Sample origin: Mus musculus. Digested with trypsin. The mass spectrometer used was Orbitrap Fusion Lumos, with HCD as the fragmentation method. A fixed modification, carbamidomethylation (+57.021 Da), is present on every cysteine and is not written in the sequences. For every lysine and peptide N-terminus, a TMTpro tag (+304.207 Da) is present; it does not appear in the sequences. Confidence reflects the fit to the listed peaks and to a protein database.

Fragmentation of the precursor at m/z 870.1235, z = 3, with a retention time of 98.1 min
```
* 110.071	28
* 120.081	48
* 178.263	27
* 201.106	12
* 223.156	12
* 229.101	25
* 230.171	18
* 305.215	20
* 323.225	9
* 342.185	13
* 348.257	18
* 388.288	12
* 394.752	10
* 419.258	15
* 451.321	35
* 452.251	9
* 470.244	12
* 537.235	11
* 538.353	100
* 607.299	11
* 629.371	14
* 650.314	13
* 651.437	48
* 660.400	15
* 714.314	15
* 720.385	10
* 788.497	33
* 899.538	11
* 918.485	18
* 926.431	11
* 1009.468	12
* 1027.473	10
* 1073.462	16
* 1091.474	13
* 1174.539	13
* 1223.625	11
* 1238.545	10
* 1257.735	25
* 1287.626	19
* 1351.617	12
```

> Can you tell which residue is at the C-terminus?
Lysine, symbol K.

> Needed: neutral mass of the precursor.
Neutral mass = 3 × (m/z − 1.00728) = 2607.349 Da.

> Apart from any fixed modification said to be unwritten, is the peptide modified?
Yes, this peptide has oxidation on M1 and oxidation on M2.

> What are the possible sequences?
M[Oxidation]M[Oxidation]DFETFLPMLQHISK, probability 0.99

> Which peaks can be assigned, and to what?
451.32	y1
538.35	y2
651.44	y3
788.50	y4
394.75	y4++
1257.74	y8
629.37	y8++
452.25	b1
714.31	b3
1091.47	b6
1238.55	b7
1351.62	b8
650.31	b3-CH4SO
926.43	b5-CH4SO
1027.47	b6-CH4SO
1073.46	b6-H2O
1174.54	b7-CH4SO
1287.63	b8-CH4SO
201.11	int PM-CO
229.10	int PM
342.19	int LPM
470.24	int PMLQ
607.30	int PMLQH
720.39	int PMLQHI
110.07	immonium H
120.08	immonium F
305.22	intact tag

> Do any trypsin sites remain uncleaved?
Missed sites: 0.

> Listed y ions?
y1, y2, y3, y4 and y8.

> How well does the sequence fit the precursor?
Computed m/z 870.1205, giving +3.5 ppm error.